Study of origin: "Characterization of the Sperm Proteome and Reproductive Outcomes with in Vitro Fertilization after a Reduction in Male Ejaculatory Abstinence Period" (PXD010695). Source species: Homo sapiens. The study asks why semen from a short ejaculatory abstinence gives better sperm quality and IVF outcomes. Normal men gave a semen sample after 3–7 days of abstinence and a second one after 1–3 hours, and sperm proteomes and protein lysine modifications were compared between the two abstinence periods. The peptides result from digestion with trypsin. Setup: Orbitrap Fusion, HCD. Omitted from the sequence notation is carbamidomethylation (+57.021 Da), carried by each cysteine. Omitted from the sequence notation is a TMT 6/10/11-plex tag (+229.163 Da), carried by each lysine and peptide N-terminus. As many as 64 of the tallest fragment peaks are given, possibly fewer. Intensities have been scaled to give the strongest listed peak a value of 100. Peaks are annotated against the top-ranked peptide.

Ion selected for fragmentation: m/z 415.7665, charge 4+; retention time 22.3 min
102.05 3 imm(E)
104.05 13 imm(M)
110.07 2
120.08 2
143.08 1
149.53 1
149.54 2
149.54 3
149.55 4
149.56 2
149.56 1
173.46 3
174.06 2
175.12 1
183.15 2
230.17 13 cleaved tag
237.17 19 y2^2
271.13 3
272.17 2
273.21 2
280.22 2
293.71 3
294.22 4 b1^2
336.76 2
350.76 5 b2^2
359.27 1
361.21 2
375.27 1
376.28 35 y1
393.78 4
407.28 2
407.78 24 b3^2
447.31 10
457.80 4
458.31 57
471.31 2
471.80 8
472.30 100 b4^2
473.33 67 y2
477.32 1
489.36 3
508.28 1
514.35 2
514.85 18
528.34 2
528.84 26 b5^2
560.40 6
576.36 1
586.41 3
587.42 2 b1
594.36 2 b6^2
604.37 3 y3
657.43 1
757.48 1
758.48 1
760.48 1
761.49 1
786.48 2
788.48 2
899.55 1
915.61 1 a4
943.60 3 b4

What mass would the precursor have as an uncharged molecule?
1659.037 Da, obtained as 4 × (m/z − 1.00728).

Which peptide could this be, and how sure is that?
KINELMPK, 99%

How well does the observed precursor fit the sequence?
m/z calculated: 415.7663. Resulting error: +0.4 ppm.

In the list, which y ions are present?
y1, y2 and y3.

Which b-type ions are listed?
b1, b2, b3, b4, b5 and b6.